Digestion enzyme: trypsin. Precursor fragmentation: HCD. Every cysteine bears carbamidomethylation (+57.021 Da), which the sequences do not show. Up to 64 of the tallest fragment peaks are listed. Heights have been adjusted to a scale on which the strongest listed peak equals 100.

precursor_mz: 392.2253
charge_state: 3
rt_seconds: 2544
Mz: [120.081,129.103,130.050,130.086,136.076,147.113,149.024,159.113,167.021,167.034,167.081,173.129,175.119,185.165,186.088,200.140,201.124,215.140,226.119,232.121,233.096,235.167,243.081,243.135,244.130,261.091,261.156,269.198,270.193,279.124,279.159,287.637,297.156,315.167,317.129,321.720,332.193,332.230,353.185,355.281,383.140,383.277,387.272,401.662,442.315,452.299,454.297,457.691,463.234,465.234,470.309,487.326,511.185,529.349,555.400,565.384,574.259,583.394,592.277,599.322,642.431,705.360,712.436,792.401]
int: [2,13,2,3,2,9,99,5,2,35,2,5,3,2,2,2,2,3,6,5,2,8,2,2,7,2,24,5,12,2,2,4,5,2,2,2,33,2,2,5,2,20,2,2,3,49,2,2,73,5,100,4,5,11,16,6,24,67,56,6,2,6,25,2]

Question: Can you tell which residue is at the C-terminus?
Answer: K, that is, lysine.

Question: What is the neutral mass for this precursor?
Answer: Evaluating 3 × (m/z − 1.00728) gives 1173.654 Da.

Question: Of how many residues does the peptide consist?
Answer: Residues: 10.

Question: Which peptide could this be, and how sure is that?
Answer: RLLSLEMANK
Chance of being right: 99%
Other contenders: nothing close

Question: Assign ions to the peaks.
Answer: [(147.113, "y1"), (261.156, "y2"), (332.193, "y3"), (463.234, "y4"), (232.121, "y4++"), (592.277, "y5"), (705.360, "y6"), (353.185, "y6++"), (792.401, "y7"), (270.193, "b2"), (383.277, "b3"), (470.309, "b4"), (583.394, "b5"), (712.436, "b6"), (129.103, "y1-H2O"), (130.086, "y1-NH3"), (244.130, "y2-NH3"), (315.167, "y3-NH3"), (287.637, "y5-H2O++"), (452.299, "b4-H2O"), (565.384, "b5-H2O"), (355.281, "a3"), (442.315, "a4"), (555.400, "a5"), (173.129, "int LS-CO"), (186.088, "int AN"), (201.124, "int LS"), (215.140, "int LE-CO"), (233.096, "int EM-CO"), (243.081, "int EM-H2O"), (243.135, "int LE"), (261.091, "int EM"), (317.129, "int MAN")]

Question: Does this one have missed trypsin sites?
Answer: 1 in total, after R1.